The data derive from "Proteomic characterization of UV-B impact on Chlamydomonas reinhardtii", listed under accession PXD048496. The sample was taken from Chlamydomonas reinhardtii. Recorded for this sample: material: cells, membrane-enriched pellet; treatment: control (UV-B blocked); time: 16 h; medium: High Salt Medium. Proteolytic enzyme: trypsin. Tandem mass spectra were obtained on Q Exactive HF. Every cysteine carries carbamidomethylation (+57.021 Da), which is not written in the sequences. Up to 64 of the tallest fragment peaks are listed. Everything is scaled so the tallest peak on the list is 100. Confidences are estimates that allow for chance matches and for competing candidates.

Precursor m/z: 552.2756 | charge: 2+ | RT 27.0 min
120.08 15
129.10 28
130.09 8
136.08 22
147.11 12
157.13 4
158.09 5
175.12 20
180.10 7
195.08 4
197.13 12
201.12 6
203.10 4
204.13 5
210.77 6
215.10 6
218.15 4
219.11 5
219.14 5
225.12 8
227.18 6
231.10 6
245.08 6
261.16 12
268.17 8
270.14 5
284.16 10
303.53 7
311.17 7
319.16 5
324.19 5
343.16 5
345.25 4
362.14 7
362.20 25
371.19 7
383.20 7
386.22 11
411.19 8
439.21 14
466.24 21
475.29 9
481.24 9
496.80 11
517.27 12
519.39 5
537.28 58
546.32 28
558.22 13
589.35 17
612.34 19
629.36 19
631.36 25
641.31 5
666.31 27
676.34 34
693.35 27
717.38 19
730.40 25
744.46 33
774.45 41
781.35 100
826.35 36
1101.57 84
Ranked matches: {"[Gln->pyro-Glu]-QLGEM[Oxidation]ALTGGK": "almost certain"}
Calculated monoisotopic mass: 1102.5329 Da
Precursor mass error: +3.4 ppm
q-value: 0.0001
Protein: Coatomer subunit beta' (CHLRE_02g118500v5, A8JGS8)
Measured neutral mass: 1102.537 Da
Peak annotations: y1 = 147.11, y2 = 204.13, y3 = 261.16, y4 = 362.20, y5 = 475.29, y6 = 546.32, y7 = 693.35, b2 = 225.12, b4 = 411.19, b5 = 558.22, y1-H2O = 129.10, y1-NH3 = 130.09, y7-CH4SO = 629.36, y7-NH3 = 676.34, a2 = 197.13